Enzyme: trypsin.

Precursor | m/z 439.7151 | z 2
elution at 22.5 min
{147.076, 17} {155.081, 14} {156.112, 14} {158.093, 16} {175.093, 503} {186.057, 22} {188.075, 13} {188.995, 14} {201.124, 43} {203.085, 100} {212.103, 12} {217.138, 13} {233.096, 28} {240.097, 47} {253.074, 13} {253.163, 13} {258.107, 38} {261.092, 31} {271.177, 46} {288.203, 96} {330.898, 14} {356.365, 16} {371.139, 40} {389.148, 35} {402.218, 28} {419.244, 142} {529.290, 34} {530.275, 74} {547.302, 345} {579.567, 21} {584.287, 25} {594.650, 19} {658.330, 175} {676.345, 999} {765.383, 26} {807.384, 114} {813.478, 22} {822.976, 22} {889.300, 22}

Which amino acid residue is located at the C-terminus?
Arginine, symbol R.

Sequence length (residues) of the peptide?
7 residues long.

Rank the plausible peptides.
{"AMEQMLR": 0.99}

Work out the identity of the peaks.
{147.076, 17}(none) {155.081, 14}(none) {156.112, 14}(none) {158.093, 16}(y1-NH3+) {175.093, 503}(a2+) {186.057, 22}(none) {188.075, 13}(none) {188.995, 14}(none) {201.124, 43}(none) {203.085, 100}(b2+) {212.103, 12}(none) {217.138, 13}(none) {233.096, 28}(int ME-CO) {240.097, 47}(int EQ-H2O) {253.074, 13}(none) {253.163, 13}(none) {258.107, 38}(int EQ) {261.092, 31}(int ME) {271.177, 46}(y2-NH3+) {288.203, 96}(y2+) {330.898, 14}(none) {356.365, 16}(none) {371.139, 40}(int MEQ-H2O) {389.148, 35}(int MEQ) {402.218, 28}(y3-NH3+) {419.244, 142}(y3+) {529.290, 34}(y4-H2O+) {530.275, 74}(y4-NH3+) {547.302, 345}(y4+) {579.567, 21}(none) {584.287, 25}(none) {594.650, 19}(none) {658.330, 175}(y5-H2O+) {676.345, 999}(y5+) {765.383, 26}(none) {807.384, 114}(y6+) {813.478, 22}(none) {822.976, 22}(none) {889.300, 22}(none)

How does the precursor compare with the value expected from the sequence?
Referenced to the computed m/z of 439.7148, the error is +0.7 ppm.

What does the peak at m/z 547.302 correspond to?
m/z 547.302 is identified as y4+, representing the last 4 residues (QMLR), charge 1+.

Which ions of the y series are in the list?
y2, y3, y4, y5 and y6.

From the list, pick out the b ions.
b2.